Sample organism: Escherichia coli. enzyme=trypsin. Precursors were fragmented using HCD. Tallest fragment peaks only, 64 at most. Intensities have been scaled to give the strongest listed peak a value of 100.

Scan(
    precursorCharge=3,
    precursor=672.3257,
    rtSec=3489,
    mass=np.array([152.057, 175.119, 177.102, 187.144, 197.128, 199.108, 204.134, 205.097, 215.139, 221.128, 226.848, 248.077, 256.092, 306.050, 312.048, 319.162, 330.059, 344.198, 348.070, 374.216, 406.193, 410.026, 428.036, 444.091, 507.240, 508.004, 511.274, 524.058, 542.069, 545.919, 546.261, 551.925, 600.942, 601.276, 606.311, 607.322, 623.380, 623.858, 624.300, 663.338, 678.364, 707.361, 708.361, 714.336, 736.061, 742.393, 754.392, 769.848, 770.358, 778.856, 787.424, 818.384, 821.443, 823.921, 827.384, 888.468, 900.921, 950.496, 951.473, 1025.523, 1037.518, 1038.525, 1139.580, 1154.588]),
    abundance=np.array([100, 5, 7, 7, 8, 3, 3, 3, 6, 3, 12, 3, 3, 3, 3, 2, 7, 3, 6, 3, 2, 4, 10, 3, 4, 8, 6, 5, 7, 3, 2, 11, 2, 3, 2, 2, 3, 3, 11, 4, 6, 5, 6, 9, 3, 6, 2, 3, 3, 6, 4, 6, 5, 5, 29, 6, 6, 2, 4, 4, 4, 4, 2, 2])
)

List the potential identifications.
ITFPEGSEEHTYLHAQR
Conf.: 0.99

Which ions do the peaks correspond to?
m/z 175.119: y(1)
m/z 374.216: y(3)
m/z 511.274: y(4)
m/z 787.424: y(6)
m/z 888.468: y(7)
m/z 1025.523: y(8)
m/z 714.336: y(12)^2
m/z 778.856: y(13)^2
m/z 827.384: y(14)^2
m/z 551.925: y(14)^3
m/z 900.921: y(15)^2
m/z 215.139: b(2)
m/z 769.848: y(13)-18^2
m/z 818.384: y(14)-18^2
m/z 197.128: b(2)-18
m/z 344.198: b(3)-18
m/z 187.144: a(2)